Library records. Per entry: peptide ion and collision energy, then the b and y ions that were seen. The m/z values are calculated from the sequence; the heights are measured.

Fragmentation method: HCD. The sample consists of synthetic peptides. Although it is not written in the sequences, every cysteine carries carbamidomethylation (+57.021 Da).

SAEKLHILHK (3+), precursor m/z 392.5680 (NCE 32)
159.0764 (1.00) (b2+)
284.1717 (0.94) (y2+)
397.2558 (0.74) (y3+)
147.1128 (0.68) (y1+)
647.3987 (0.66) (y5+)
510.3398 (0.57) (y4+)
760.4828 (0.55) (y6+)
666.3569 (0.35) (b6+)
444.7925 (0.34) (y7++)
509.3138 (0.33) (y8++)
544.8324 (0.32) (y9++)
529.2980 (0.23) (b5+)
324.2030 (0.21) (y5++)
380.7451 (0.19) (y6++)
779.4410 (0.15) (b7+)
333.6821 (0.13) (b6++)
892.5251 (0.10) (b8+)
888.5778 (0.07) (y7+)
288.1190 (0.06) (b3+)
515.2957 (0.06) (b9++)
416.2140 (0.05) (b4+)
390.2242 (0.04) (b7++)
255.6736 (0.03) (y4++)

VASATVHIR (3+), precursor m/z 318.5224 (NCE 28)
425.2619 (1.00) (y3+)
625.3780 (0.88) (y5+)
524.3303 (0.62) (y4+)
696.4152 (0.45) (y6+)
175.1190 (0.44) (y1+)
313.1927 (0.36) (y5++)
392.2272 (0.36) (y7++)
288.2030 (0.29) (y2+)
348.7112 (0.29) (y6++)
213.1346 (0.28) (y3++)
171.1128 (0.18) (b2+)
427.7458 (0.18) (y8++)
262.6688 (0.14) (y4++)
783.4471 (0.11) (y7+)
390.2242 (0.02) (b8++)

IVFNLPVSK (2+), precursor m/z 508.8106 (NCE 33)
804.4614 (1.00) (y7+)
430.2660 (0.92) (y4+)
213.1598 (0.31) (b2+)
657.3930 (0.23) (y6+)
543.3501 (0.22) (y5+)
234.1448 (0.21) (y2+)
903.5298 (0.17) (y8+)
147.1128 (0.05) (y1+)
333.2133 (0.03) (y3+)
474.2711 (0.02) (b4+)
360.2282 (0.01) (b3+)
402.7343 (0.01) (y7++)